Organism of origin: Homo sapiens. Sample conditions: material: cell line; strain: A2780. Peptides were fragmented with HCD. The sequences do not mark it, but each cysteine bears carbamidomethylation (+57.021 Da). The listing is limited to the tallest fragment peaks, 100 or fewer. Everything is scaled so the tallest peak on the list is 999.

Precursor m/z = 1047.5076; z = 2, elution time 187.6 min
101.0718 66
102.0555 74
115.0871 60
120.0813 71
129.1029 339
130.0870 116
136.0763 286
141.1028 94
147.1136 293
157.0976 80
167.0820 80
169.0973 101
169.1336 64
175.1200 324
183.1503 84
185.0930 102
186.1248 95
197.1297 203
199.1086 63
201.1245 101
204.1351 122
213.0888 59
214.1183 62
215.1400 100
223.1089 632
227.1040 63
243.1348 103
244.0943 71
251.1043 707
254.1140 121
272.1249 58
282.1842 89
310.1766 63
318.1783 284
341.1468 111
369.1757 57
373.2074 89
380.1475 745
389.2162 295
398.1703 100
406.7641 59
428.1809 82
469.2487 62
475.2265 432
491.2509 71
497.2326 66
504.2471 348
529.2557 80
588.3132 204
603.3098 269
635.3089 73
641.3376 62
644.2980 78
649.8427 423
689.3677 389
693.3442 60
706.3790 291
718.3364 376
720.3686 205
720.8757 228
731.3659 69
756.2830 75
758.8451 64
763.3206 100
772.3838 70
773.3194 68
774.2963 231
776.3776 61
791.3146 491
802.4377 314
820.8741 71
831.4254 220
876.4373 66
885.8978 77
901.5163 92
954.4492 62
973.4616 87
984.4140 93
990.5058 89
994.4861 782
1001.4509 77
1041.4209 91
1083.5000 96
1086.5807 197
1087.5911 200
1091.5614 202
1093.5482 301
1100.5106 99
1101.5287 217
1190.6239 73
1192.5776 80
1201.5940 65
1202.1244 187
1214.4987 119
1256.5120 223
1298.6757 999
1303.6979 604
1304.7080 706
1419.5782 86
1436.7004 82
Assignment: PSSSSSSGNPLVYLDVDANGK
Posterior probability: 0.99
Competing matches: none
Formula: C88H140N24O35
Error: +4.5 ppm
Intensity explained: 41%
Taxon: Homo sapiens
Annotated peaks: 147.1136 y1, 204.1351 y2, 318.1783 y3, 389.2162 y4, 504.2471 y5, 603.3098 y6, 718.3364 y7, 831.4254 y8, 994.4861 y9, 1093.5482 y10, 1303.6979 y12, 185.0930 b2, 272.1249 b3, 791.3146 b9, 1001.4509 b11, 1100.5106 b12, 129.1029 y1-18, 130.0870 y1-17, 186.1248 y2-18, 772.3838 y15-18^2, 167.0820 b2-18, 254.1140 b3-18, 341.1468 b4-18, 428.1809 b5-18, 773.3194 b9-18, 774.2963 b9-17, 984.4140 b11-17, 1083.5000 b12-17, 157.0976 a2, 763.3206 a9, 973.4616 a11, 491.2509 internal-VYLD, 136.0763 Y immonium, 1304.7080 y12 iso1